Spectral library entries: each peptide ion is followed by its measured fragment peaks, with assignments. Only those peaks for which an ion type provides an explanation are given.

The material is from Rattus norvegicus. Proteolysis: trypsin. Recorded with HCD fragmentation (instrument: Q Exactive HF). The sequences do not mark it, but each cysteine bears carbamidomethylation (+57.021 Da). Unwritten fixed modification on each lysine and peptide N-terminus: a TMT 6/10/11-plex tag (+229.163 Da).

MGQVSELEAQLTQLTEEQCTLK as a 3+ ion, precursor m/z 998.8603
	230.114	17 (int. TQ)
	230.170	29 (intact tag)
	325.187	22 (int. QLT-H2O)
	343.198	16 (int. QLT)
	376.276	100 (y1)
	489.359	33 (y2)
	590.413	31 (y3)
	645.359	30 (b4)
	750.440	50 (y4)
	861.438	65 (b6)
	878.498	38 (y5)
	974.521	41 (b7)
	1007.541	39 (y6)
	1103.561	48 (b8)
	1136.585	28 (y7)
	1174.597	37 (b9)
	1237.629	63 (y8)
	1302.649	36 (b10)
	1350.717	24 (y9)
	1415.741	24 (b11)
	1579.834	17 (y11)
Estimated confidence: 99%